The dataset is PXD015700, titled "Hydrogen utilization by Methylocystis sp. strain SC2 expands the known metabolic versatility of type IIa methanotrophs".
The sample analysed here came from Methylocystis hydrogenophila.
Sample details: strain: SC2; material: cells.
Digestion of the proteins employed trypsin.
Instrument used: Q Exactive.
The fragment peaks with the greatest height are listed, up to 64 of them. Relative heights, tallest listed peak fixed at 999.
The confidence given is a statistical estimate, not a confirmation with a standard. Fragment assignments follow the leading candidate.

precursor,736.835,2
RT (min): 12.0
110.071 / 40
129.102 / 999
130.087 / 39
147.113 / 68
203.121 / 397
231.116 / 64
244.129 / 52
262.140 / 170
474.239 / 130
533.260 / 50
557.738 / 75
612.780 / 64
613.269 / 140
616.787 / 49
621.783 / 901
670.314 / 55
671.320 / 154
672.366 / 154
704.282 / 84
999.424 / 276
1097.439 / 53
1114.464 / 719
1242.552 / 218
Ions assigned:
m/z 129.10: y1-H2O
m/z 621.78: y11^2
m/z 1114.46: y10
m/z 203.12: a2
m/z 999.42: y9
m/z 1242.55: y11
m/z 262.14: y2
m/z 671.32: y12^2
m/z 613.27: y11-NH3^2
m/z 474.24: b4
m/z 557.74: y10^2
m/z 147.11: y1
m/z 231.12: b2
m/z 612.78: y11-H2O^2
m/z 670.31: y6
m/z 1097.44: y10-NH3
m/z 244.13: y2-H2O
m/z 533.26: y5
m/z 110.07: imm. H
m/z 130.09: y1-NH3
Best match: MVKDAEEHAAEDK
Confidence: 99%
PTMs: none
Molecular formula: C60H97N17O24S
Intensity explained: 94%
From protein: Chaperone protein DnaK (dnaK, A0ABX6EHL0)
Protein positions: 510-522
Measured neutral mass: 1471.655 Da
Stretches of unproven order: A5-E7, A9-E11